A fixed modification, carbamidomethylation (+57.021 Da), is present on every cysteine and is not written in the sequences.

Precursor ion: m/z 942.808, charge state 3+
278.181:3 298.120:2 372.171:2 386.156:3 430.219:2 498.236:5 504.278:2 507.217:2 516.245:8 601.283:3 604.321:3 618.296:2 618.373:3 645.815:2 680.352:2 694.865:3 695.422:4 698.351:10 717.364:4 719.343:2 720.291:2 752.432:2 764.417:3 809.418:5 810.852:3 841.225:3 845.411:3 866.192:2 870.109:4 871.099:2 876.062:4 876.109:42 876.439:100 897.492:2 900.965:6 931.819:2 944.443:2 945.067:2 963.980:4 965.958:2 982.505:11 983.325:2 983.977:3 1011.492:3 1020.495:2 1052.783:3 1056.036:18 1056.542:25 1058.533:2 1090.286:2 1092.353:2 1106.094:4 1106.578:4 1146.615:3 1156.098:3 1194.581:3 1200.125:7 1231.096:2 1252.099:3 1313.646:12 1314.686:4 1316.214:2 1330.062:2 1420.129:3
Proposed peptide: SIPMSTVFYPSDGVATEKAVELAANTK (60%)
Precursor neutral mass: 2825.402 Da
Ions assigned:
- b5-H2O, 498.236
- y5, 504.278
- b5, 516.245
- b7-H2O, 698.351
- b8-H2O, 845.411
- y25^3, 876.109
- y25^3 M+1, 876.439
- y18^2, 900.965
- y19^2, 982.505
- y20^2, 1056.036
- y20^2 M+1, 1056.542
- y22^2, 1156.098
- y25^2, 1313.646

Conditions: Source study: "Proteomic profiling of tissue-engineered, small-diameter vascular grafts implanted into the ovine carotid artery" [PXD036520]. The sample was prepared from Ovis aries. Enzyme used for proteolysis: trypsin. Spectrometer: timsTOF Pro.